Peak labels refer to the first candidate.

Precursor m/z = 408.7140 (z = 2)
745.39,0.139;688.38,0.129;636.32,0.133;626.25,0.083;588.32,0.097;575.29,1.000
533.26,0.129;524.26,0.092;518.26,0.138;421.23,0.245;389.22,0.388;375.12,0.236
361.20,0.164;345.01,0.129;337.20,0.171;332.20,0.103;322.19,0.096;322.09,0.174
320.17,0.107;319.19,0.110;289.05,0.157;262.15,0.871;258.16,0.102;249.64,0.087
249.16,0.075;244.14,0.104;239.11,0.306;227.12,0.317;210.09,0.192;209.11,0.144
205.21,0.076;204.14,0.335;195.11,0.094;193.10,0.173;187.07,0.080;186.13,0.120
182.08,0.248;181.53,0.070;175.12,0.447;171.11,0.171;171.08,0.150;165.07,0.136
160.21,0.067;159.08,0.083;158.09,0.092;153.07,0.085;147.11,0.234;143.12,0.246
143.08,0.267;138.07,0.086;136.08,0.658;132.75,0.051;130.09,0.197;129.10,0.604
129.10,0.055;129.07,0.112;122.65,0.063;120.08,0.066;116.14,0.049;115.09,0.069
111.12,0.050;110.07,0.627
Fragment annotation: y1 = 147.11, y2 = 204.14, y4 = 332.20, y5 = 389.22, y5++ = 195.11, y6 = 518.26, y7 = 575.29, y8 = 688.38, y9 = 745.39, b2 = 129.07, y1-H2O = 129.10, y1-NH3 = 130.09, y2-H2O = 186.13, b7-H2O = 524.26
Peptide matches:
- AGLGEGGAGK, 99%
PTMs: none | Molecular formula: C33H57N11O13 | Calculated mass: 815.4137 Da | Explained intensity: 31% | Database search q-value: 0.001 | Precursor neutral mass: 815.413 Da

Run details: Species sampled: Drosophila melanogaster. Experimental condition: strain: Schneider 2 (S2) cells; material: cultured cells; medium: Sf-900II serum-free medium. Digestion was done with trypsin.